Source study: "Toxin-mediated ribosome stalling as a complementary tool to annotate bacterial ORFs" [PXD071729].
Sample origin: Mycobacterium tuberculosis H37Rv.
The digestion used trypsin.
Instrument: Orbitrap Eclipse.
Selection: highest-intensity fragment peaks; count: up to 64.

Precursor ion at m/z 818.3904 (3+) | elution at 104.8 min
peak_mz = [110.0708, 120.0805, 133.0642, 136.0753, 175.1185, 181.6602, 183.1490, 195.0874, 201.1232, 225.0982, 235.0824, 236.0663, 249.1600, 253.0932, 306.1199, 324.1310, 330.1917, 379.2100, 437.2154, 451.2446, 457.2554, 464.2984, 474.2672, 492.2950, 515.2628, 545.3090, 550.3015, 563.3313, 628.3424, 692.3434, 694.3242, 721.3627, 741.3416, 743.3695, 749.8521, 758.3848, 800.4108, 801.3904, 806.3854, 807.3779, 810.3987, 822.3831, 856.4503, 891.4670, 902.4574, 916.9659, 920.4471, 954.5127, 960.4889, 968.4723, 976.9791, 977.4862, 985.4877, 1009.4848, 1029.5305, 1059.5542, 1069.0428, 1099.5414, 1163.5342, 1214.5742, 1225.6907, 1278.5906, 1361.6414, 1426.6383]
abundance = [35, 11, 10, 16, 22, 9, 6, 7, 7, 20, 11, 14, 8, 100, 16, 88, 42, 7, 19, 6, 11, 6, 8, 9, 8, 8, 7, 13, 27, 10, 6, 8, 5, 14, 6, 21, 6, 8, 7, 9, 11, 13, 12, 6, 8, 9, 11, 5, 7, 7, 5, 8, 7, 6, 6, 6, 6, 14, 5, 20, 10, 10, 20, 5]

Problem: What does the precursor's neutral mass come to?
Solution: In daltons, 2452.149, from (m/z − 1.00728) × 3.

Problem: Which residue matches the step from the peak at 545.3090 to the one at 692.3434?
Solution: Here the gap is 147.0344, a match for methionine (M) with oxidation with its residue mass of 147.0354.

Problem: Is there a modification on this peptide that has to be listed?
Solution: Yes, as follows: oxidation on M17.

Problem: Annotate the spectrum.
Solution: 253.09 -> b2 | 324.13 -> b3 | 110.07 -> immonium H | 628.34 -> y6-CH4SO | 175.12 -> y1 | 1361.64 -> y12-CH4SO | 225.10 -> a2 | 437.22 -> b4 | 306.12 -> b3-H2O | 743.37 -> y7-CH4SO | 1099.54 -> y10-CH4SO | 856.45 -> y8-CH4SO | 920.45 -> y8 | 120.08 -> immonium F | 235.08 -> b2-H2O | 692.34 -> y6 | 807.38 -> y7 | 721.36 -> b7 | 545.31 -> y5 | 474.27 -> y4 | 195.09 -> internal-GH | 550.30 -> b5 | 694.32 -> b13-NH3²⁺ | 891.47 -> b9 | 1163.53 -> y10

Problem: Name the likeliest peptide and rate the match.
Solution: DHAILGNIGHFDNEIDM[+15.9949]AGLER
Confidence in the match: very strong, 99%
Also possible: none
Likely also present: LGAHLAPGTTVMHEGFVNYNAGTLGASM[+15.9949]VEGR, 4+, precursor 819.15. Ions: 379.21 -> b4 | 492.30 -> b5 | 563.33 -> b6 | 822.38 -> y8